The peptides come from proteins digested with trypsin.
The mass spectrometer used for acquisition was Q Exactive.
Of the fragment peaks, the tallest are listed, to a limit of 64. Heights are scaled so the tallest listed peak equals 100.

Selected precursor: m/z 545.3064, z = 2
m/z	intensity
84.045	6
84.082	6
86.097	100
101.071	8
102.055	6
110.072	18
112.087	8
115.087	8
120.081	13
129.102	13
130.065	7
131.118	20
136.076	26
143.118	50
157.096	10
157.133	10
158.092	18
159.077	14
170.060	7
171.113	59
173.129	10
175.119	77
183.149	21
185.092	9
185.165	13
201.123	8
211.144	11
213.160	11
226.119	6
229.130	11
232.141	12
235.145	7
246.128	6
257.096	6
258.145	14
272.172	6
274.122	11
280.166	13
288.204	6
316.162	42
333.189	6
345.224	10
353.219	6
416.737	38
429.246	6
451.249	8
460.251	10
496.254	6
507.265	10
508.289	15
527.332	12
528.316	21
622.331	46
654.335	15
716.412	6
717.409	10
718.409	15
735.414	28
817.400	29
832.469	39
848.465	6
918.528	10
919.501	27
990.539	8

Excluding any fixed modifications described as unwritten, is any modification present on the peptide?
No, none.

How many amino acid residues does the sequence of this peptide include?
10 residues long.

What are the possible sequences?
VASPLNYLGR
Assignment confidence: 0.99
Close rivals: none in contention

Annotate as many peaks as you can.
86.097 = immonium L/I, 112.087 = immonium R-NH3, 136.076 = immonium Y, 143.118 = a2, 157.096 = int(SP-CO), 158.092 = y1-NH3, 159.077 = int(AS), 171.113 = b2, 175.119 = y1, 183.149 = int(PL-CO), 185.092 = int(SP), 211.144 = int(PL), 232.141 = y2, 258.145 = b3, 345.224 = y3, 416.737 = y7++, 451.249 = y8-H2O++, 460.251 = y8++, 508.289 = y4, 622.331 = y5, 735.414 = y6, 832.469 = y7, 919.501 = y8, 990.539 = y9

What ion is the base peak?
Assignment for m/z 86.097: immonium L/I, i.e. the immonium ion of leucine or isoleucine.